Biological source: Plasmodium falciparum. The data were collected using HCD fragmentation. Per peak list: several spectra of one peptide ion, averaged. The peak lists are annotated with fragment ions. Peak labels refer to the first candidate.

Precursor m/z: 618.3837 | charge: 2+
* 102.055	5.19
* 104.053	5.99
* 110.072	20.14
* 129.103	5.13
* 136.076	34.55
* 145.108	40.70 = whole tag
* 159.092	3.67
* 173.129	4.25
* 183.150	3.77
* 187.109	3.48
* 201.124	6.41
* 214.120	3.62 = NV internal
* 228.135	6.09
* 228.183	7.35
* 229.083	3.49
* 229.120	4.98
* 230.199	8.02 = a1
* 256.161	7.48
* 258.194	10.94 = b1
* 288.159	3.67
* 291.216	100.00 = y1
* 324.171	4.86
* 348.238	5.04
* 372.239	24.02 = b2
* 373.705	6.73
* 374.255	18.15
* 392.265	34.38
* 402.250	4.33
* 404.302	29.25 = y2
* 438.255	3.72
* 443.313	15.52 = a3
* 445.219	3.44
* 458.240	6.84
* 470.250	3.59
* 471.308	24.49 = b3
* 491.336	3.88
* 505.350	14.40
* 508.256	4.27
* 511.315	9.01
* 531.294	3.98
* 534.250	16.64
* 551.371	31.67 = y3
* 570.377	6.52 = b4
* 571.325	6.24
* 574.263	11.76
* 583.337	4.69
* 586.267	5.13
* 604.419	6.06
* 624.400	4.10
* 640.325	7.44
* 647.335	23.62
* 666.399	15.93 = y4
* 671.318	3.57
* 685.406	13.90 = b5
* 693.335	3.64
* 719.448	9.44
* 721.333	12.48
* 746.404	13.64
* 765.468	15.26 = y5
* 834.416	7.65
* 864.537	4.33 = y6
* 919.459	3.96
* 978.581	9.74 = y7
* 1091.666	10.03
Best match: (+144.10)-LNVVDFLK(+144.10) (0.99)
PTMs: an iTRAQ 4-plex tag on the N-terminus and an iTRAQ 4-plex tag on K8